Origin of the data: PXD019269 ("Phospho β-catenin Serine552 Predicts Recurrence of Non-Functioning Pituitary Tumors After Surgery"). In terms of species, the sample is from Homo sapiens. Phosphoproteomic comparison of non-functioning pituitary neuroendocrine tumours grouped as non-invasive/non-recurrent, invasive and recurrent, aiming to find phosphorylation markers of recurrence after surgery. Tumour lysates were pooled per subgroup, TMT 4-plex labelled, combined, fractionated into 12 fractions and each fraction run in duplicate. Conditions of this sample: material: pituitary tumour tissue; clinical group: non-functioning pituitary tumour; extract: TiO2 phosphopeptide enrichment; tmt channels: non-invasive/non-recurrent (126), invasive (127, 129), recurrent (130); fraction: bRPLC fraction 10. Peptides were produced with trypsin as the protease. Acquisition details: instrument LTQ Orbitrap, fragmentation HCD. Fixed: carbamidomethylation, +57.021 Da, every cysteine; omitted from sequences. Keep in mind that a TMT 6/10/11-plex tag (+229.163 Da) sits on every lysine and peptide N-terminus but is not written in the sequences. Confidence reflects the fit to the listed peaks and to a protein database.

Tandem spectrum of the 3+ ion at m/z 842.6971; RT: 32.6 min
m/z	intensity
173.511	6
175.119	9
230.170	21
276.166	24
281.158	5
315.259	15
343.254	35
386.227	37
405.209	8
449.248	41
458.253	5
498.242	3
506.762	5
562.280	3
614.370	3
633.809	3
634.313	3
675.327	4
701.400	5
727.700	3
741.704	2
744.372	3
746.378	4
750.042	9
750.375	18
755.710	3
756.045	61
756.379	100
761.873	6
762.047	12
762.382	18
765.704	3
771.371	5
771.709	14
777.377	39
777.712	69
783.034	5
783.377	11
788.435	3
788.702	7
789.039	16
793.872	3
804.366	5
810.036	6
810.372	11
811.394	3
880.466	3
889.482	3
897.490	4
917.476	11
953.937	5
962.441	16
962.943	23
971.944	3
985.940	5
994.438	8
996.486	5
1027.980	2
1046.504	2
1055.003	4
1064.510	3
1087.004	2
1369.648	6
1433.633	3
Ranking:
1. LPSSSSEM(ox)GS(ph)QDGS(ph)PLRETR [almost certain]
Calculated monoisotopic mass: 2525.0709 Da
Error: -0.6 ppm
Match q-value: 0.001
Species: Homo sapiens
Precursor neutral mass: 2525.069 Da
What each peak is:
y1 175.119
y2 276.166
y3 405.209
y4 2+ 281.158
y6 2+ 386.227
b1 343.254
b4 614.370
b5 701.400
b6 788.435
b7 917.476
b8 1064.510
y8-H3PO4 897.490
y8-H3PO4 2+ 449.248
y9-H3PO4 2+ 506.762
b8-H2O 1046.504
b12-H3PO4 1433.633
a1 315.259
a7 889.482
parent-H3PO4 3+ 810.036
whole tag 230.170
parent-H3PO4 3+ 13C 810.372